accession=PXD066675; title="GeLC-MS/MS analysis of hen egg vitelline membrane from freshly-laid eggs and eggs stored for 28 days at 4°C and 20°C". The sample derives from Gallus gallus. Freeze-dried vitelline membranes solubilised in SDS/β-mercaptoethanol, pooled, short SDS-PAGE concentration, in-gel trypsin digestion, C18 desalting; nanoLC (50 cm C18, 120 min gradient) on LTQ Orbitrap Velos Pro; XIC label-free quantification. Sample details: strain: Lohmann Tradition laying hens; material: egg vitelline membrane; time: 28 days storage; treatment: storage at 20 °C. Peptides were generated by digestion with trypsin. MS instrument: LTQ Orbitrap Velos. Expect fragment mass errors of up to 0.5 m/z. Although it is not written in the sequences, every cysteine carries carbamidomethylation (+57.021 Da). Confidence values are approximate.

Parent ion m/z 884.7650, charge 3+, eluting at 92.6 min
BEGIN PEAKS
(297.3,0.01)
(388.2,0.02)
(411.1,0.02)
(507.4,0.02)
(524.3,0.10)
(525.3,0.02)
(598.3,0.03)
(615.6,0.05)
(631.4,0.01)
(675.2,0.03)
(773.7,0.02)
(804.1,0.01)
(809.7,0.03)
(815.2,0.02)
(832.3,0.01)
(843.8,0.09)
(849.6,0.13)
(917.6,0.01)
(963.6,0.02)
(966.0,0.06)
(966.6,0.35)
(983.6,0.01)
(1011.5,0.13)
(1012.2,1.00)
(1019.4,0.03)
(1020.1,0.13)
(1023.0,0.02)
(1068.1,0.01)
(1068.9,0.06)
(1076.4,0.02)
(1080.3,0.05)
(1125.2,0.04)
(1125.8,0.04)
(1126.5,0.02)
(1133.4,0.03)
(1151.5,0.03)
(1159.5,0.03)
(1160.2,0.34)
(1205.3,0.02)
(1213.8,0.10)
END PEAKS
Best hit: NLCNIP[+15.9949]CSALLSSDITASVNCAKK, probability 30%
Ions assigned: 388.2 is b3, 598.3 is b5-NH3, 1011.5 is y19-NH3++, 1019.4 is y19++, 1076.4 is y20++, 1133.4 is y21++, 1159.5 is b10